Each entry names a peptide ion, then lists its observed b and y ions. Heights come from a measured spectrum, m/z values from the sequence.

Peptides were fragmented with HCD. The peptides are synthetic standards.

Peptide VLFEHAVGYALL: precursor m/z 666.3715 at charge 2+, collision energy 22
132.102	99	y1
213.160	65	b2
245.186	341	y2
316.223	140	y3
360.228	8	b3
479.286	17	y4
489.271	4	b4
508.764	114	b9^2
536.308	64	y5
544.282	752	b10^2
560.295	25	y10^2
600.824	422	b11^2
626.330	11	b5
635.376	15	y6
697.367	45	b6
706.413	4	y7
796.435	202	b7
843.472	9	y8
853.457	60	b8
972.515	15	y9
1016.520	351	b9
1087.557	999	b10
1119.583	97	y10
1200.641	177	b11
1232.667	5	y11

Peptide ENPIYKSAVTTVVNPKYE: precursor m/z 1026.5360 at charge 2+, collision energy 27
148.060	14	y1
244.093	229	b2
311.124	106	y2
341.146	174	b3
439.219	135	y3
454.230	359	b4
536.271	999	y4
617.293	190	b5
650.314	357	y5
652.348	24	b12^2
718.393	18	y13^2
745.388	48	b6
749.383	175	y6
799.925	59	y14^2
832.420	121	b7
848.451	97	y7
871.478	31	b16^2
903.457	104	b8
904.993	810	y16^2
949.499	143	y8
953.009	482	b17^2
962.015	139	y17^2
1002.525	196	b9
1050.547	277	y9
1103.573	55	b10
1149.615	161	y10
1204.621	44	b11
1220.652	125	y11
1303.689	83	b12
1307.684	372	y12
1402.758	131	b13
1435.779	223	y13
1516.801	235	b14
1598.842	192	y14
1808.979	34	y16

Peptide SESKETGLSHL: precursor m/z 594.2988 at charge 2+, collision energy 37
132.102	999	y1
217.082	603	b2
269.161	366	y2
304.114	58	b3
356.193	191	y3
469.277	44	y4
486.261	93	y9^2
526.298	99	y5
561.251	73	b5
627.346	218	y6
756.389	240	y7
884.484	67	y8
919.437	74	b9
971.516	111	y9

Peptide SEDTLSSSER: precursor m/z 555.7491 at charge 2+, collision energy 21
217.082	700	b2
332.109	165	b3
391.194	145	y3
433.157	210	b4
478.226	325	y4
565.258	999	y5
678.342	317	y6
779.389	176	y7
894.416	571	y8

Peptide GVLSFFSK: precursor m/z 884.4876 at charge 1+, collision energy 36
234.145	457	y2
357.213	531	b4
381.213	851	y3
528.282	420	y4
615.314	999	y5
728.398	298	y6

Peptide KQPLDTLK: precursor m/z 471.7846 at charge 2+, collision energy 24
147.113	97	y1
257.161	135	b2
260.197	20	y2
295.181	3	y5^2
342.190	3	b6^2
343.708	16	y6^2
354.214	3	b3
361.245	118	y3
398.732	85	b7^2
407.737	11	y7^2
467.298	5	b4
476.271	34	y4
582.325	54	b5
589.356	17	y5
683.372	18	b6
686.408	999	y6
796.456	72	b7
814.467	110	y7

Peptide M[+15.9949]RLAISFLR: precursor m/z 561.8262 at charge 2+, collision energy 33
175.119	999	y1
288.203	65	y2
304.144	75	b2
318.197	7	y5^2
344.694	27	b6^2
417.228	18	b3
435.271	76	y3
488.309	225	y8^2
522.303	431	y4
601.349	105	b5
635.388	332	y5
688.381	134	b6
706.425	538	y6
819.509	695	y7
835.449	244	b7
948.534	150	b8

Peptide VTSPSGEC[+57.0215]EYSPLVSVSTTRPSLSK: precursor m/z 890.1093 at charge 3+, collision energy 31
147.113	106	y1
201.123	132	b2
234.145	128	y2
288.155	21	b3
488.775	112	y9^2
531.314	136	y5
538.309	78	y10^2
581.825	227	y11^2
631.359	88	y12^2
658.304	32	b7
687.415	44	y6
687.901	20	y13^2
736.428	315	y14^2
779.944	258	y15^2
861.475	198	y16^2
889.510	233	y8
925.997	98	y17^2
947.378	25	b9
976.542	870	y9
1006.012	289	y18^2
1070.533	53	y19^2
1075.611	232	y10
1099.044	203	y20^2
1142.560	204	y21^2
1162.643	999	y11
1191.086	331	y22^2
1197.473	32	b11
1234.602	130	y23^2
1261.711	259	y12
1285.126	33	y24^2
1374.795	71	y13
1407.610	32	b13
1471.848	409	y14
1558.880	171	y15
1721.943	59	y16

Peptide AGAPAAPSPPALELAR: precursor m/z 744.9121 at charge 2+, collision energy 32
129.066	8	b2
175.119	14	y1
200.103	25	b3
246.156	7	y2
297.156	85	b4
359.240	19	y3
368.193	190	b5
433.758	202	y8^2
439.230	191	b6
477.274	9	y9^2
488.283	9	y4
525.801	66	y10^2
536.283	7	b7
561.319	48	y11^2
601.367	7	y5
623.315	7	b8
645.364	75	y13^2
672.404	7	y6
680.883	8	y14^2
769.457	36	y7
866.509	134	y8
953.541	58	y9
1050.594	999	y10
1121.631	100	y11
1192.668	44	y12
1289.721	19	y13

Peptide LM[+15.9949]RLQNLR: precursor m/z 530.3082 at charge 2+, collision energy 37
175.119	471	y1
288.203	33	y2
400.248	76	y6^2
402.246	47	y3
417.228	36	b3
530.312	999	b4
643.389	245	y5
658.370	37	b5
772.413	37	b6

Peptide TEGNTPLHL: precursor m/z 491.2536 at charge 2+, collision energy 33
132.102	29	y1
231.098	747	b2
240.152	8	y4^2
269.161	979	y2
288.119	93	b3
382.245	88	y3
402.162	41	b4
479.298	801	y4
503.210	29	b5
580.345	197	y5
694.388	76	y6
713.346	11	b7
751.410	999	y7
880.452	102	y8

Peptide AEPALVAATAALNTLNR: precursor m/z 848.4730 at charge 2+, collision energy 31
175.119	51	y1
201.087	55	b2
289.162	39	y2
298.140	78	b3
369.177	160	b4
402.246	28	y3
482.261	236	b5
503.294	47	y4
581.329	164	b6
617.337	158	y5
652.366	110	b7
723.404	56	b8
730.421	156	y6
748.433	93	y15^2
801.458	316	y7
824.451	28	b9
872.495	299	y8
895.488	12	b10
966.525	15	b11
973.543	490	y9
1044.580	555	y10
1115.617	999	y11
1214.685	543	y12
1327.769	153	y13
1398.806	16	y14
1495.859	56	y15

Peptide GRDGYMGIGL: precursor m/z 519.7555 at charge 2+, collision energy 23
132.102	220	y1
189.123	724	y2
302.207	51	y3
359.229	51	y4
369.155	50	b7^2
425.697	69	b8^2
454.208	65	b9^2
490.269	36	y5
549.242	45	b5
680.282	173	b6
737.304	390	b7
850.388	999	b8
907.409	283	b9

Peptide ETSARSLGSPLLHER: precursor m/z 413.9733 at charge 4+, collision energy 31
175.119	209	y1
221.114	178	y3^2
255.485	32	y6^3
277.656	119	y4^2
304.162	131	y2
334.198	42	y5^2
382.724	751	y6^2
422.242	42	y11^3
426.240	51	y7^2
441.220	690	y3
445.921	46	y12^3
454.751	51	y8^2
474.932	100	y13^3
554.305	999	y4
667.389	405	y5
668.378	155	y12^2
764.441	279	y6
851.473	17	y7
908.495	45	y8